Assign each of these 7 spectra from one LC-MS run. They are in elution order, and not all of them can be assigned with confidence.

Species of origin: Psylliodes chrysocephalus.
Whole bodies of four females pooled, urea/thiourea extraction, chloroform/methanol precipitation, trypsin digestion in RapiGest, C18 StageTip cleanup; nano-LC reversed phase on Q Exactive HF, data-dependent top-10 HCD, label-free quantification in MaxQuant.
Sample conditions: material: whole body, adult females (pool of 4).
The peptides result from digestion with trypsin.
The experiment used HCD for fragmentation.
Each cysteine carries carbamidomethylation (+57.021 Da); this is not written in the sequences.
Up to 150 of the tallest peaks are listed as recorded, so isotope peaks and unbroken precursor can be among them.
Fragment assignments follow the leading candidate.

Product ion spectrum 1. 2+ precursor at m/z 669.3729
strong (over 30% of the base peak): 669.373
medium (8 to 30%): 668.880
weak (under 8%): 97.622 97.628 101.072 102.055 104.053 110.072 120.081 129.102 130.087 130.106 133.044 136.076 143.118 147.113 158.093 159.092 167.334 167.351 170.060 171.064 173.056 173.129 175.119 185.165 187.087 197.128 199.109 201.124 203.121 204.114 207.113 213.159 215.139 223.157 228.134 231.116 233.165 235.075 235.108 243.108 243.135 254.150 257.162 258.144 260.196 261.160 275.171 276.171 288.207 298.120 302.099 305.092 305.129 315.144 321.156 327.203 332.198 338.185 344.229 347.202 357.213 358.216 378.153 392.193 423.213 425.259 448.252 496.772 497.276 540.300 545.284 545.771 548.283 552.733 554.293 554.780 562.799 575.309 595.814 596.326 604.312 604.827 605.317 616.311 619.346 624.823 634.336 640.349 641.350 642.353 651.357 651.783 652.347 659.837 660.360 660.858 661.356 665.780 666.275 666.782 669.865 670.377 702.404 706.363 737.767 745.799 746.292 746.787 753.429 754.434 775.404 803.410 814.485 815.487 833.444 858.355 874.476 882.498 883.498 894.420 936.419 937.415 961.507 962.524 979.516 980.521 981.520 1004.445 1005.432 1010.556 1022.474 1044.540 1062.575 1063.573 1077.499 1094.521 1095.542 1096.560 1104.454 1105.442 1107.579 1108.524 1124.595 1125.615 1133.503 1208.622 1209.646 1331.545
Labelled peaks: y1 175.12, y2 288.21, y3 425.26, y5 640.35, y6 753.43, y8 1010.56, y9 1124.60, y9++ 562.80, y10++ 619.35, b2 213.16, b3 327.20, y1-NH3 158.09, y8-H2O++ 496.77, a2 185.17, p-NH3++ 660.36, Imm-Q 101.07, Imm-E 102.06, Imm-H 110.07, y8-H2O++ 13C 497.28, y5 13C 641.35, y5 13C2 642.35, p-NH3++ 13C 660.86, p-NH3++ 13C2 661.36, y6 13C 754.43
Top candidate: VLNEQLTNHIR at M+1, 0.99
Measured neutral mass: 1336.731 Da (M+1 peak)

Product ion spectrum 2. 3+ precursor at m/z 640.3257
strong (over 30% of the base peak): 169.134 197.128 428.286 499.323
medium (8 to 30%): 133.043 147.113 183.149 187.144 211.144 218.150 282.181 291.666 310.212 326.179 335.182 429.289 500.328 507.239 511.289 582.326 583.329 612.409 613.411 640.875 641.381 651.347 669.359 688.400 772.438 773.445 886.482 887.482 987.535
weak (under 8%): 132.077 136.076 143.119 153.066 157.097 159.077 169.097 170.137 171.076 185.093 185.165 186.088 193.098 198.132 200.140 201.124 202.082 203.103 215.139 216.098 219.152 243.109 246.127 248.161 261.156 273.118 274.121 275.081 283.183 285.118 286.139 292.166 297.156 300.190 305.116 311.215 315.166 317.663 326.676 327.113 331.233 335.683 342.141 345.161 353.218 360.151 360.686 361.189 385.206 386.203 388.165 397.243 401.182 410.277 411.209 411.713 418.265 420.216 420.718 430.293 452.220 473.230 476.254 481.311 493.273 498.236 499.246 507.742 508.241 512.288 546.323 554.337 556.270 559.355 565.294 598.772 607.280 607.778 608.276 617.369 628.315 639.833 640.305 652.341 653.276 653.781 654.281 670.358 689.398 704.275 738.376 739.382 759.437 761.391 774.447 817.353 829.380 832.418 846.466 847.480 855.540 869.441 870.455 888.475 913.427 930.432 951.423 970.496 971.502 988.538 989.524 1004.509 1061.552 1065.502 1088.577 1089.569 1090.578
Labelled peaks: y1 147.11, y2 248.16, y4 418.27, y5 546.32, y7 688.40, y8 759.44, y9 846.47, y12 1061.55, b2 157.10, b3 286.14, b4 385.21, y4-NH3++ 201.12, y7 13C 689.40
Top candidate: VGEVVN(+0.98)QMGSASAAAQGLTK, 0.45; else VGEVVNQMGSASAAAQGLTK at M+1, 0.30; else VGEVVNQ(+0.98)MGSASAAAQGLTK, 0.15
The 1 Da shift has two readings: isotope or deamidation.
Measured neutral mass: 1917.955 Da

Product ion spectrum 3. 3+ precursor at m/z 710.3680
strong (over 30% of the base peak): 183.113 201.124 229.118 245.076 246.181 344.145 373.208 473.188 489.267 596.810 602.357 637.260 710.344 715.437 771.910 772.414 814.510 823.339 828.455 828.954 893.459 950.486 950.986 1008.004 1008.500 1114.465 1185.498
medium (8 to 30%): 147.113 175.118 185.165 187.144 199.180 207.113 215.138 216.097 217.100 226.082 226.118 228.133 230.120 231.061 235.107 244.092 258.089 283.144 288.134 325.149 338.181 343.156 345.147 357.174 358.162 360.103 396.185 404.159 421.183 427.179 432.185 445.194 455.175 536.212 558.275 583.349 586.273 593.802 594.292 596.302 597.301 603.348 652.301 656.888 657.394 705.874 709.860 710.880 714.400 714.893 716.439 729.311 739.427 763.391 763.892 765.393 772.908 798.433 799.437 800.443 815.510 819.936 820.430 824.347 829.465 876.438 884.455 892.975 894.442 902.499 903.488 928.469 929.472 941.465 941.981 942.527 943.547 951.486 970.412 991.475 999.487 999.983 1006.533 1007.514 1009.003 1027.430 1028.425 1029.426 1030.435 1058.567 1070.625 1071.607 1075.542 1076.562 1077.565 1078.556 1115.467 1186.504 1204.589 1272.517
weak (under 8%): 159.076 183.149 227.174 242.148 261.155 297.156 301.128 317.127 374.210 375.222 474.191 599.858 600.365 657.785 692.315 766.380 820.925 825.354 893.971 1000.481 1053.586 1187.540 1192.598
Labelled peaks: y1 147.11, y2 246.18, y3 375.22, y4 489.27, y5 602.36, y6 715.44, y7 814.51, y9 1070.63, y10++ 599.86, y11++ 656.89, y12++ 714.40, y13++ 771.91, y14++ 828.46, y15++ 892.98, y16++ 950.49, y17++ 1008.00, b2 229.12, b3 344.15, b4 473.19, b5 586.27, y9-NH3 1053.59, y13-NH3++ 763.39, y14-NH3++ 819.94, y15-NH3++ 884.46, y16-NH3++ 941.98, y17-NH3++ 999.49, b4-H2O 455.18, a2 201.12, a4 445.19, a5 558.28, LNE internal 357.17, DEL internal 358.16, DDE internal 360.10, b2 13C 230.12, b3 13C 345.15, b4 13C 474.19, y11++ 13C 657.39, y6 13C 716.44, y13-NH3++ 13C 763.89, y13++ 13C 772.41, y13++ 13C2 772.91, y7 13C 815.51, y14++ 13C 828.95, y16++ 13C 950.99, y16++ 13C2 951.49, y17-NH3++ 13C 999.98, y17-NH3++ 13C2 1000.48, y17++ 13C 1008.50, y17++ 13C2 1009.00
Top candidate: LDDELDDNKQQVLLNEVK at M+1, 0.99
Measured neutral mass: 2128.082 Da (M+1 peak)

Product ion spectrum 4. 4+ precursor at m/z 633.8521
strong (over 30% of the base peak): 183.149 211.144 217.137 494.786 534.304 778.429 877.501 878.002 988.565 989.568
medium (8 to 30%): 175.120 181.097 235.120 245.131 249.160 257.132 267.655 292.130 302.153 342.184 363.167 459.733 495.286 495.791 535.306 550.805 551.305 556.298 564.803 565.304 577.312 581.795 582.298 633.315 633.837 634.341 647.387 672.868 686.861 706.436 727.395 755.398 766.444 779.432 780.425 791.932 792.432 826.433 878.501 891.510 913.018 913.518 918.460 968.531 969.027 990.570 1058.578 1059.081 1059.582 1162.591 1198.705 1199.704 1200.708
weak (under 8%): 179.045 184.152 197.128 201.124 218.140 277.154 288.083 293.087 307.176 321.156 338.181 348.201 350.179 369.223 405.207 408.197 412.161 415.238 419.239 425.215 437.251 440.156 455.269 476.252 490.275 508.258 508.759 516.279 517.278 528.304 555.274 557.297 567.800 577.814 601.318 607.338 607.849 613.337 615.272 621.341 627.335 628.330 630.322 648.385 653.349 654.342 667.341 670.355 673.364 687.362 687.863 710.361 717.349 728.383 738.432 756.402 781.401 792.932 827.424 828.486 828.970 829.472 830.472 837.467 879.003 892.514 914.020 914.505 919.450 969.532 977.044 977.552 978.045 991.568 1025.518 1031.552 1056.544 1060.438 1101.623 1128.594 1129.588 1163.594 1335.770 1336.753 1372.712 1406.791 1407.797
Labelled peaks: y1 175.12, y2 338.18, y3 437.25, y4 534.30, y4++ 267.66, y5 647.39, y6 778.43, y7 891.51, y8 988.57, y8++ 494.79, y10 1198.71, y11 1335.77, y12 1406.79, y14++ 828.97, y15++ 877.50, y16++ 913.02, y17++ 977.04, y18++ 1058.58, b3 302.15, b4 415.24, y2-NH3 321.16, y3-H2O 419.24, y4-NH3 517.28, y17-NH3++ 968.53, PIM internal 342.18, PHL internal 348.20, YQA internal 363.17, MLY internal 408.20, LPIM internal 455.27, LYQA internal 476.25, PHLAH internal 556.30, PHLAHP internal 653.35, y8++ 13C 495.29, y8++ 13C2 495.79, y4 13C 535.31, PHLAH internal 13C 557.30, y5 13C 648.39, y6 13C 779.43, y14++ 13C 829.47, y15++ 13C 878.00, y15++ 13C2 878.50, y15++ 13C3 879.00, y7 13C 892.51, y16++ 13C 913.52, y16++ 13C2 914.02, y17-NH3++ 13C 969.03, y17-NH3++ 13C2 969.53, y17++ 13C 977.55, y17++ 13C2 978.05, y8 13C 989.57, y8 13C2 990.57, y8 13C3 991.57, y18++ 13C 1059.08, y18++ 13C2 1059.58, y10 13C 1199.70, y10 13C2 1200.71, y12 13C 1407.80
Top candidate: AVMLYQAPHLAHPLPIMLPVYR at M+2, 0.99
Measured neutral mass: 2531.379 Da (M+2 peak)

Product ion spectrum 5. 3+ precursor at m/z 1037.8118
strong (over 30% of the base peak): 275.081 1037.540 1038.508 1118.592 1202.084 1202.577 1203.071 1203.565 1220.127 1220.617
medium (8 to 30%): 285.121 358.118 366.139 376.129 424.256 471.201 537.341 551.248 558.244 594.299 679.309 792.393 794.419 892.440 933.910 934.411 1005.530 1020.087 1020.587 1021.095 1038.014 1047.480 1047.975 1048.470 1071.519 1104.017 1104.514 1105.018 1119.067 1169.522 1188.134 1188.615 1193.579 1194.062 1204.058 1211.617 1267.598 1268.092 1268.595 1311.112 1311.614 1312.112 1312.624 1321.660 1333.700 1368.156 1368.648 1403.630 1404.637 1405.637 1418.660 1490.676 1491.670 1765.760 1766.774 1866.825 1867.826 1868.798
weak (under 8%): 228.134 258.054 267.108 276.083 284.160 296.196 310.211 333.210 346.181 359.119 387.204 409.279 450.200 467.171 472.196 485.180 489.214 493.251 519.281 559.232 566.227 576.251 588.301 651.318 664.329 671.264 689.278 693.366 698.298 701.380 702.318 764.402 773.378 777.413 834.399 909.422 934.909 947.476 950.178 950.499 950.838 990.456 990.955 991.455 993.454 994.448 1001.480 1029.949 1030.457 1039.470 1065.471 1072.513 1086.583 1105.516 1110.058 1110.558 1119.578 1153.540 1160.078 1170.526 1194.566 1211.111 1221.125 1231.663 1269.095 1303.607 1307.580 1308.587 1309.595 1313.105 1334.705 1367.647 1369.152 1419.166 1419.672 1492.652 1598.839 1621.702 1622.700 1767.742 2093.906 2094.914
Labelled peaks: y3 346.18, y4 493.25, y5 594.30, y6 693.37, y7 794.42, y10 1169.52, y12 1403.63, y12++ 702.32, y13 1490.68, y14 1621.70, y16 1765.76, y17 1866.83, y17++ 933.91, y18++ 990.46, y19 2093.91, y19++ 1047.48, y20++ 1104.02, y21++ 1153.54, y22++ 1202.08, y23++ 1267.60, y24++ 1311.11, y25++ 1367.65, b2 275.08, b3 376.13, b4 489.21, b5 576.25, y22-NH3++ 1193.58, b2-NH3 258.05, b3-H2O 358.12, b4-H2O 471.20, b5-H2O 558.24, b6-H2O 689.28, PVI internal 310.21, PVIN internal 424.26, PVINI internal 537.34, b2 13C 276.08, b3-H2O 13C 359.12, y17++ 13C 934.41, y17++ 13C2 934.91, y18++ 13C 990.96, y18++ 13C2 991.46, y19++ 13C 1047.98, y19++ 13C2 1048.47, y20++ 13C 1104.51, y20++ 13C2 1105.02, y20++ 13C3 1105.52, y10 13C 1170.53, y22++ 13C 1202.58, y22++ 13C2 1203.07, y22++ 13C3 1203.57, y23++ 13C 1268.09, y23++ 13C2 1268.60, y23++ 13C3 1269.10, y24++ 13C 1311.61, y24++ 13C2 1312.11, y24++ 13C3 1312.62, y25++ 13C 1368.16, y25++ 13C2 1368.65, y25++ 13C3 1369.15, y12 13C 1404.64, y12 13C2 1405.64, y13 13C 1491.67, y14 13C 1622.70, y16 13C 1766.77, y17 13C 1867.83, y19 13C 2094.91
Top candidate: NCTLSMPVINITGSMSPHMEDTVTFNGR at M+2, 0.99
Measured neutral mass: 3110.414 Da (M+2 peak)

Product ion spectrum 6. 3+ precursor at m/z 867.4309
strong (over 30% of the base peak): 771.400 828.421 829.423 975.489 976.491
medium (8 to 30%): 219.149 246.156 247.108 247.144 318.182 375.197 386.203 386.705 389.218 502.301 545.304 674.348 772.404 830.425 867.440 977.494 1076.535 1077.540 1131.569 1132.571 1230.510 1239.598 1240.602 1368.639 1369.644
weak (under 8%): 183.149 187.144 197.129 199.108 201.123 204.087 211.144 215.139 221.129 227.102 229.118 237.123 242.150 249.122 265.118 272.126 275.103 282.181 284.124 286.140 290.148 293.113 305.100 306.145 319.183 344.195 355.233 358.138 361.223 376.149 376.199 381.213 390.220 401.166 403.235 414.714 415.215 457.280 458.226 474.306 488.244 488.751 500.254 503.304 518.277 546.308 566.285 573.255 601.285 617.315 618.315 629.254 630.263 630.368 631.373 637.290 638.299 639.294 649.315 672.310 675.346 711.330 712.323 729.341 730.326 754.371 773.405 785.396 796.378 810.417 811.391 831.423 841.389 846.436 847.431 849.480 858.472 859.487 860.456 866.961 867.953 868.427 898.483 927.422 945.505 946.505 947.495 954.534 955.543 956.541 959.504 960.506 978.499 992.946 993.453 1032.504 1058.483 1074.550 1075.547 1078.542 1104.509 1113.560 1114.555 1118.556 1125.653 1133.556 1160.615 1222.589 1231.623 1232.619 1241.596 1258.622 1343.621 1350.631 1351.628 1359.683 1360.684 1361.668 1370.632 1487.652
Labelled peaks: y2 246.16, y3 375.20, y5 545.30, y6 674.35, y7 771.40, y7++ 386.20, y8 828.42, y8++ 414.71, y9 975.49, y9++ 488.24, y10 1076.54, y11 1239.60, y12 1368.64, b2 247.14, b3 318.18, b4 389.22, b5 502.30, b6 630.37, b8 846.44, b10 1074.55, b11 1131.57, b13 1359.68, y7-NH3 754.37, y8-H2O 810.42, y8-NH3 811.39, y12-H2O 1350.63, y12-NH3 1351.63, b11-H2O 1113.56, a2 219.15, a4 361.22, a5 474.31, PE-CO internal 199.11, DL-CO internal 201.12, TF-CO internal 221.13, PE internal 227.10, DL internal 229.12, YT-CO internal 237.12, IQ internal 242.15, YT-H2O internal 247.11, TF internal 249.12, YT internal 265.12, DGV internal 272.13, EY-H2O internal 275.10, GPE internal 284.12, LDG internal 286.14, FAA internal 290.15, EY internal 293.11, TFG internal 306.15, DLDG internal 401.17, FAAI internal 403.24, IQTD internal 458.23, b3 13C 319.18, y3 13C 376.20, y7++ 13C 386.71, b4 13C 390.22, y8++ 13C 415.22, b5 13C 503.30, y5 13C 546.31, b6 13C 631.37, y6 13C 675.35, y7 13C 772.40, y7 13C2 773.41, y8 13C 829.42, y8 13C2 830.43, y8 13C3 831.42, b8 13C 847.43, y9 13C 976.49, y9 13C2 977.49, y9 13C3 978.50, b10 13C 1075.55, y10 13C 1077.54, y10 13C2 1078.54, b11-H2O 13C 1114.56, b11 13C 1132.57, y11 13C 1240.60, y11 13C2 1241.60, b13 13C 1360.68, y12 13C 1369.64
Top candidate: VFAAIQTDLDGVEYTFGPEGIEAR at M+2, 0.99
Measured neutral mass: 2599.271 Da (M+2 peak)

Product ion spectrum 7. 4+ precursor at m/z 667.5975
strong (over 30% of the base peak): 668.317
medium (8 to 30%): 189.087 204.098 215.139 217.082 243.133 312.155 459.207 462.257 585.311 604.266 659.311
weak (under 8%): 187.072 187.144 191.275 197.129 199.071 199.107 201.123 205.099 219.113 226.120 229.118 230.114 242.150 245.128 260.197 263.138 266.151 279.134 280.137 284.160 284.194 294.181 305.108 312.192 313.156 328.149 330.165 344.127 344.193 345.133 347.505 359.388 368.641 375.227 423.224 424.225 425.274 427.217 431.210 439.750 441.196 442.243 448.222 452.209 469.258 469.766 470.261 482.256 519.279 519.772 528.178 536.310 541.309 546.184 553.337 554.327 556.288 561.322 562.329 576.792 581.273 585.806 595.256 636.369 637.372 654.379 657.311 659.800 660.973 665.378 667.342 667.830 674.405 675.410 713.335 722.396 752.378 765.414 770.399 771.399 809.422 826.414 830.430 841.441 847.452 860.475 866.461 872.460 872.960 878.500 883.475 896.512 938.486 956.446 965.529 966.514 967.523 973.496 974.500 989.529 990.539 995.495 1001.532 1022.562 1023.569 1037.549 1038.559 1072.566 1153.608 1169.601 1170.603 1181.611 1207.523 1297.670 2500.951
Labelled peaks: y2 204.10, y4 448.22, y7 713.34, y8 826.41, y9 973.50, y10 1072.57, y11 1169.60, y11++ 585.31, b2 217.08, b3 330.17, b4 459.21, b6 657.31, b7 770.40, b8 883.48, y2-NH3 187.07, y9-NH3 956.45, y11-NH3++ 576.79, b2-H2O 199.07, b3-H2O 312.16, b4-H2O 441.20, b7-H2O 752.38, b19-H2O++ 1037.55, a2 189.09, a4 431.21, AGP internal 226.12, SPV-H2O internal 266.15, SPV internal 284.16, PTL-H2O internal 294.18, PTL internal 312.19, EPT internal 328.15, PTLL internal 425.27, FLHA internal 469.26, PTLLQ internal 553.34, PTLLQT internal 654.38, PVFLHA internal 665.38, b3-H2O 13C 313.16, b7 13C 771.40, y9 13C 974.50, y11 13C 1170.60
Top candidate: DTIEPTLLQTLEGSPVFLHAGPFAN, 0.99
Error: +0.6 ppm; Measured neutral mass: 2666.361 Da